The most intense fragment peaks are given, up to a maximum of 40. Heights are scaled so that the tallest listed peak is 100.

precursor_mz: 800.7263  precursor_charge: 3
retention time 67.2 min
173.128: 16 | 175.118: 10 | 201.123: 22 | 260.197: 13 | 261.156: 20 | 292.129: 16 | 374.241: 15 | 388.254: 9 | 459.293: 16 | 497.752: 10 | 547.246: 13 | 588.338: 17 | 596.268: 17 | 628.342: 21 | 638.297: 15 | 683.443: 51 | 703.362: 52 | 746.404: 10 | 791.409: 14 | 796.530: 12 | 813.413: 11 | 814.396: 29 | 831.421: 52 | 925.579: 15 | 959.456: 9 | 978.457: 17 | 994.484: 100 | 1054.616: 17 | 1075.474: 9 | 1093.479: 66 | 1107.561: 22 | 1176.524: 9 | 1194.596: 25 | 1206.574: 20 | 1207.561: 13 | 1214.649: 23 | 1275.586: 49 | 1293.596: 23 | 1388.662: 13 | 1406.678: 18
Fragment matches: 994.484: y8; 1093.479: b10; 703.362: y6; 831.421: y7; 1275.586: b12-18; 814.396: y7-17; 1194.596: y10; 1293.596: b12; 1107.561: y9; 201.123: b2; 1206.574: b11; 1406.678: b13; 588.338: y5; 596.268: b5; 978.457: b9; 459.293: y4; 292.129: internal YQ; 173.128: a2; 638.297: b12-18(2+); 547.246: b10(2+); 1388.662: b13-18; 260.197: y2; 813.413: y7-18; 497.752: y8(2+); 388.254: y3; 1075.474: b10-18
Sequence: VTEEHPDGLDISLYQDEAQLK - 99%
PTMs: none | Formula: C104H162N26O39 | Calculated mass: 2399.1492 Da | Cleavages seen: 13 of 20 | From protein: Uncharacterized protein (100677997, A0A7M7IVL4) | Neutral mass: 2399.157 Da | Order not fixed by the main ion series: V1-T2, E3-H5, P6-L9, L20-K21

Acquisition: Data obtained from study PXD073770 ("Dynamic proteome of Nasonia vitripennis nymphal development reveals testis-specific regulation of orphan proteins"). organism=Nasonia vitripennis. Proteins were cut into peptides with trypsin. Instrument | Q Exactive HF.